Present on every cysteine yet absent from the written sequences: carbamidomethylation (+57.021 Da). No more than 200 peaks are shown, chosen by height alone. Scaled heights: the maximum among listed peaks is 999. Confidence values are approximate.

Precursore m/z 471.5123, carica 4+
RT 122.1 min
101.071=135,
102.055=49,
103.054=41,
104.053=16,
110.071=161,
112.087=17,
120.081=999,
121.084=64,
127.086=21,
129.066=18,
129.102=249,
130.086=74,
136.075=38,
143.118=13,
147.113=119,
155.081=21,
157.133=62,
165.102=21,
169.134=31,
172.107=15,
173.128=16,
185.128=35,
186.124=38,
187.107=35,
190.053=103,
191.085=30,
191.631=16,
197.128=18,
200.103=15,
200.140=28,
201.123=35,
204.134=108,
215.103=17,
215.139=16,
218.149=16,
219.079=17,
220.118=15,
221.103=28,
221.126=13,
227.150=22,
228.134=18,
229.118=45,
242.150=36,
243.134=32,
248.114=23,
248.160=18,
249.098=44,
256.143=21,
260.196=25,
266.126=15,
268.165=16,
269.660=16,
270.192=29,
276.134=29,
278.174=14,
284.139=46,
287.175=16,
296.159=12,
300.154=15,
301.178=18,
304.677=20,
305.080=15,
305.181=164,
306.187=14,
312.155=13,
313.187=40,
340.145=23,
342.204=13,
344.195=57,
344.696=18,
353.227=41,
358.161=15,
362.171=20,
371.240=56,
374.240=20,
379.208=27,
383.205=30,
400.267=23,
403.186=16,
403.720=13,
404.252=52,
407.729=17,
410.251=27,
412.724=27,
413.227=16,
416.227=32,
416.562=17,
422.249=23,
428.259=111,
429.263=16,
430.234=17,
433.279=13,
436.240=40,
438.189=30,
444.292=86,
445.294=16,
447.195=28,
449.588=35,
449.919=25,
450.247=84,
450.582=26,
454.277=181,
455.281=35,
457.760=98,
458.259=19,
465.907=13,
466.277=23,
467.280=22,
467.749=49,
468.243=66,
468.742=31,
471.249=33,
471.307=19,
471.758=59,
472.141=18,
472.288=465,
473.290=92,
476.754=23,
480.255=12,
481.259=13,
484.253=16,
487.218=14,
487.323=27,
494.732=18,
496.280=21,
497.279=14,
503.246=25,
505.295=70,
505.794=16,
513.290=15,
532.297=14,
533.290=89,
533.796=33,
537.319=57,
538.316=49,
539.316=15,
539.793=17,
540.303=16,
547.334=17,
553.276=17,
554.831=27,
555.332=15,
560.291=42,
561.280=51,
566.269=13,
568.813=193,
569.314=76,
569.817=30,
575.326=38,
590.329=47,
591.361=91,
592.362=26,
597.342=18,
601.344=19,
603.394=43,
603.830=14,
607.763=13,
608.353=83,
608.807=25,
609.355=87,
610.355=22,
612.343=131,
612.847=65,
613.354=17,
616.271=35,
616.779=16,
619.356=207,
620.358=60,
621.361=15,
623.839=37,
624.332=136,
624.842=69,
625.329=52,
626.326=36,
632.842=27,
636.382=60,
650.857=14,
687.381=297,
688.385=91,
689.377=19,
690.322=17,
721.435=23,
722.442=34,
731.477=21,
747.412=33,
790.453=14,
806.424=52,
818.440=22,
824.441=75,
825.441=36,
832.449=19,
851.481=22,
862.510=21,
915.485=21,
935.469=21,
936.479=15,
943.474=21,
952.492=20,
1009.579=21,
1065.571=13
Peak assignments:
  147.113 y1
  204.134 y2
  305.181 y3
  404.252 y4
  590.329 y5
  687.381 y6
  344.195 y6++
  824.441 y7
  412.724 y7++
  952.492 y8
  476.754 y8++
  533.290 y9++
  568.813 y10++
  632.842 y11++
  270.192 b2
  371.240 b3
  186.124 b3++
  619.356 b5
  747.412 b6
  129.102 y1-H2O
  130.086 y1-NH3
  187.107 y2-NH3
  806.424 y7-H2O
  403.720 y7-H2O++
  935.469 y8-NH3
  467.749 y8-H2O++
  468.243 y8-NH3++
  623.839 y11-H2O++
  624.332 y11-NH3++
  127.086 b2-NH3++
  353.227 b3-H2O
  454.277 b4-H2O
  228.134 b4-NH3++
  601.344 b5-H2O
  301.178 b5-H2O++
  457.760 b8-NH3++
  591.361 a5
  157.133 internal AL-CO
  172.107 internal QA-CO
  173.128 internal VT-CO
  185.128 internal AL
  197.128 internal LT-H2O
  200.103 internal QA
  201.123 internal VT
  215.139 internal LT
  242.150 internal LQ
  256.143 internal PW-CO
  266.126 internal QH
  276.134 internal FQ
  284.139 internal PW
  313.187 internal QAL
  379.208 internal LQH
  383.205 internal PWV
  450.247 internal ALQH
  484.253 internal PWVT
  101.071 imm. Q
  110.071 imm. H
  112.087 imm. R-NH3
  120.081 imm. F
  121.084 imm. F 13C
  306.187 y3 13C
  344.696 y6++ 13C
  413.227 y7++ 13C
  455.281 b4-H2O 13C
  458.259 b8-NH3++ 13C
  468.742 y8-NH3++ 13C
  533.796 y9++ 13C
  569.314 y10++ 13C
  569.817 y10++ 13C2
  592.362 a5 13C
  620.358 b5 13C
  621.361 b5 13C2
  688.385 y6 13C
  825.441 y7 13C
  936.479 y8-NH3 13C
Candidates, best first:
1. RLTTFQALQHPWVTGK [99%]
Formula: C87H135N25O22
Theoretical neutral mass: 1882.0214 Da
Error: -0.7 ppm
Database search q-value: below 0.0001
Taxon: Homo sapiens
Order not shown by the fragments: R1-L2, T4-F5

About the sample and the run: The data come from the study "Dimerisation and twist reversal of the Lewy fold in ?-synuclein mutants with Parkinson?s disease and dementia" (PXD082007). The sample was taken from Homo sapiens. The sample: material: brain; extract: sarkosyl-insoluble fraction; clinical group: Parkinson's disease; method: label-free LC-MS/MS, Q Exactive Plus. Protease: trypsin. Fragmentation was carried out by HCD.